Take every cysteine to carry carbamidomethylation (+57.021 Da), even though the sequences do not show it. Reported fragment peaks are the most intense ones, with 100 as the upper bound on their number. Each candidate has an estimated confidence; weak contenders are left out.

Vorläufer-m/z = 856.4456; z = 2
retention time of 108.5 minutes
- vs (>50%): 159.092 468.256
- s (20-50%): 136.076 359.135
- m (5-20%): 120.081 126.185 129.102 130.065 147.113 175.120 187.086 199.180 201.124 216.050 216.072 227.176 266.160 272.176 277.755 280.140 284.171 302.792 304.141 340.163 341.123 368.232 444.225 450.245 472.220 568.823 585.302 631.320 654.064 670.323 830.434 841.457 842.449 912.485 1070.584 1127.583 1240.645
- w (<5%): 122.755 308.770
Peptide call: GDWLLSQAPLYPSHK
Conf.: 0.99
Elemental formula: C80H118N20O22
Theoretical neutral mass: 1710.8730 Da
Mass error: +2.2 ppm
Explained intensity: 69%
Backbone bonds with an ion: 9 of 14
Source protein: Selenocysteine-specific elongation factor (selB, B4F0R9)
Organism: Proteus mirabilis
Measured neutral mass: 1710.877 Da
Order taken from the database: G1-W3, S6-Q7, P9-L10, P12-S13
Fragment annotation: 159.092 immonium W | 468.256 y4 | 359.135 b3 | 136.076 immonium Y | 841.457 y7 | 341.123 b3-18 | 129.102 y1-18 | 284.171 y2 | 912.485 y8 | 147.113 y1 | 631.320 y5 | 266.160 y2-18 | 1127.583 y10 | 444.225 a4 | 472.220 b4 | 450.245 y4-18 | 227.176 internal-LL | 199.180 internal-LL-28 | 201.124 internal-LS | 585.302 b5

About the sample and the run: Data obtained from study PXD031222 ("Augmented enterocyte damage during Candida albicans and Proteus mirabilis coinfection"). The study covers Candida albicans and Proteus mirabilis HI4320. Experimental condition: strain: HI4320; medium: KBM cell culture medium; treatment: none (unconditioned medium); time: 5 h. Cleavage enzyme: trypsin. Tandem mass spectra were obtained on Q Exactive HF.